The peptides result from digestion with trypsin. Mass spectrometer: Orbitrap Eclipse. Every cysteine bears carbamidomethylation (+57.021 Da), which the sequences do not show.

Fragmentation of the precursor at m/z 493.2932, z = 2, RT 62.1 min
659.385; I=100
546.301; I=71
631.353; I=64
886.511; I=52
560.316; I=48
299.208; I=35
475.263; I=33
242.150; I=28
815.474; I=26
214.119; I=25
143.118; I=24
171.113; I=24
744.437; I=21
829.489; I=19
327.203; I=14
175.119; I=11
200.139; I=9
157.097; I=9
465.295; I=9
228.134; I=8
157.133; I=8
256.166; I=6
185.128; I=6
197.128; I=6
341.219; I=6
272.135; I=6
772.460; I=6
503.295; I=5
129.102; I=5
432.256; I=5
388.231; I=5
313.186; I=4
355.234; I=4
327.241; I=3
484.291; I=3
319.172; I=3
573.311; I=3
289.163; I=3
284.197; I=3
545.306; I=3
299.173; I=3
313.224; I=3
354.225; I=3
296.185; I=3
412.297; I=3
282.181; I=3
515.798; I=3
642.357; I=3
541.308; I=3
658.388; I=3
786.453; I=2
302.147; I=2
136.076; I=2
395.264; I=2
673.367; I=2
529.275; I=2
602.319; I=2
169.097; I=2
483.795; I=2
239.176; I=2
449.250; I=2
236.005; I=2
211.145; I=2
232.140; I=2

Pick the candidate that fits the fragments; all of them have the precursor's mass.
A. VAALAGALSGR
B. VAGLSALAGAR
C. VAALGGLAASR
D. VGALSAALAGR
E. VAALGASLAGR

Answer A: VAALAGALSGR. b and y ions with a match: 13 for A, 6 for B, 8 for C, 7 for D and 10 for E.

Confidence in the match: confident
Assignments:
  175.119 y1
  232.140 y2
  319.172 y3
  432.256 y4
  503.295 y5
  560.316 y6
  631.353 y7
  744.437 y8
  815.474 y9
  886.511 y10
  171.113 b2
  242.150 b3
  355.234 b4
  302.147 y3-NH3
  143.118 a2
  327.241 a4
  484.291 precursor-H2O(2+)
  157.133 AL-CO internal
  185.128 AL internal
  256.166 AAL internal
  313.186 ALAG internal
Likely co-fragmented peptide: VGGILASVNR/2 at m/z 493.29, with b2 157.097, b3 214.119, y2 289.163, b4 327.203, y3 388.231, y4 475.263, y5 546.301, y6 659.385, y8 829.489